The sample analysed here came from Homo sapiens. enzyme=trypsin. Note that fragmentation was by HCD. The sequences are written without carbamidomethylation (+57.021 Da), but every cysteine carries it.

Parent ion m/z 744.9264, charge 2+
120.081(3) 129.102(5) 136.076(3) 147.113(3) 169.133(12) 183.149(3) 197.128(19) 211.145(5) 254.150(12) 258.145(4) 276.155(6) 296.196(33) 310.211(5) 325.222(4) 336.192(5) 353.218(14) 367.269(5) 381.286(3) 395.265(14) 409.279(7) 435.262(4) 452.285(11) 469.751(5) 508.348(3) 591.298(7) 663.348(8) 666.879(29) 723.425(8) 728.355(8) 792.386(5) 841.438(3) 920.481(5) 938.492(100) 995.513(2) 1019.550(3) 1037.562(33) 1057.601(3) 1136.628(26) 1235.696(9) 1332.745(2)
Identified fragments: 129.10 a1, 147.11 y1, 169.13 PV-CO internal, 183.15 PL-CO internal, 197.13 PV internal, 211.15 PL internal, 254.15 b2, 258.15 y2-H2O, 276.16 y2, 296.20 PVV internal, 310.21 VPL internal, 325.22 a3, 353.22 b3, 395.27 PVVV internal, 409.28 VVPL internal, 452.29 b4, 469.75 y8++, 591.30 y5, 663.35 PLHSLD internal, 666.88 y12++, 728.36 y6, 841.44 y7, 920.48 y8-H2O, 938.49 y8, 1019.55 y9-H2O, 1037.56 y9, 1136.63 y10, 1235.70 y11, 1332.75 y12
Peptide call: (carb)-LPVVVPLHSLDEK (confidence 99%)
Elemental formula: C68H113N17O20
Calculated monoisotopic mass: 1487.8348 Da
Source protein: ATP-dependent clpX-like chaperone, mitochondrial (CLPX, O76031)
Protein's organism: Homo sapiens
Neutral mass: 1487.838 Da